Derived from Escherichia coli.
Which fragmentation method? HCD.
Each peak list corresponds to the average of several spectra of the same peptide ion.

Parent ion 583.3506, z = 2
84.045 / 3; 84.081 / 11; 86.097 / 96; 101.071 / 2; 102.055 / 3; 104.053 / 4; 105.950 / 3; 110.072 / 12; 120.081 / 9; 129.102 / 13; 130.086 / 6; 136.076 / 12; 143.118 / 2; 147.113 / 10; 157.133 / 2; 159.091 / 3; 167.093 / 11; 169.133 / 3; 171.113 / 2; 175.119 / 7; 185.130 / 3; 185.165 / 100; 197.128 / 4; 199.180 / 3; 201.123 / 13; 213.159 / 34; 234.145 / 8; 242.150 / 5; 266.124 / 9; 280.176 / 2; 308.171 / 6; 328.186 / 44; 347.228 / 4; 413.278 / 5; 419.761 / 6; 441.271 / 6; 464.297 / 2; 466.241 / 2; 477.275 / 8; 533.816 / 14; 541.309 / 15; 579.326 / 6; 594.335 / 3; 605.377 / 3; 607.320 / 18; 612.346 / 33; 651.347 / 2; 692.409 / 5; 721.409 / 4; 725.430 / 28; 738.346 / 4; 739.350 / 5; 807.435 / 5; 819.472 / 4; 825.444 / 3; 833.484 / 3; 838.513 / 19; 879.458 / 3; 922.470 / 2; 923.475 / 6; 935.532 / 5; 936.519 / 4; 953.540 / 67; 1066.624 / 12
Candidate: VLDLIAH(+57.02)ISK
Assignment confidence: 99%
Mods: carbamidomethylation on H7
Molecular formula: C53H92N14O15
Calculated monoisotopic mass: 1164.6867 Da
Protein: Glyceraldehyde-3-phosphate dehydrogenase A (gapA, P0A9B2)
Taxon: Escherichia coli
Residues the ladder does not order: none
Peak annotations:
84.045 / 3 [unknown]; 84.081 / 11 [imm. K-17]; 86.097 / 96 [imm. L/I]; 101.071 / 2 [unknown]; 102.055 / 3 [unknown]; 104.053 / 4 [unknown]; 105.950 / 3 [unknown]; 110.072 / 12 [imm. H]; 120.081 / 9 [unknown]; 129.102 / 13 [y1-18]; 130.086 / 6 [y1-17]; 136.076 / 12 [unknown]; 143.118 / 2 [unknown]; 147.113 / 10 [y1]; 157.133 / 2 [int. IA-28]; 159.091 / 3 [unknown]; 167.093 / 11 [unknown]; 169.133 / 3 [unknown]; 171.113 / 2 [unknown]; 175.119 / 7 [unknown]; 185.130 / 3 [int. IA]; 185.165 / 100 [a2]; 197.128 / 4 [unknown]; 199.180 / 3 [unknown]; 201.123 / 13 [int. IS]; 213.159 / 34 [b2]; 234.145 / 8 [y2]; 242.150 / 5 [unknown]; 266.124 / 9 [int. AH(+57.02)]; 280.176 / 2 [int. H(+57.02)I-28]; 308.171 / 6 [int. H(+57.02)I]; 328.186 / 44 [b3]; 347.228 / 4 [y3]; 413.278 / 5 [a4]; 419.761 / 6 [y7^2+]; 441.271 / 6 [b4]; 464.297 / 2 [unknown]; 466.241 / 2 [int. AH(+57.02)IS]; 477.275 / 8 [y8^2+]; 533.816 / 14 [y9^2+]; 541.309 / 15 [y4]; 579.326 / 6 [unknown]; 594.335 / 3 [y5-18]; 605.377 / 3 [unknown]; 607.320 / 18 [unknown]; 612.346 / 33 [y5]; 651.347 / 2 [unknown]; 692.409 / 5 [unknown]; 721.409 / 4 [unknown]; 725.430 / 28 [y6]; 738.346 / 4 [unknown]; 739.350 / 5 [unknown]; 807.435 / 5 [unknown]; 819.472 / 4 [b7]; 825.444 / 3 [unknown]; 833.484 / 3 [unknown]; 838.513 / 19 [y7]; 879.458 / 3 [unknown]; 922.470 / 2 [unknown]; 923.475 / 6 [unknown]; 935.532 / 5 [y8-18]; 936.519 / 4 [y8-17]; 953.540 / 67 [y8]; 1066.624 / 12 [y9]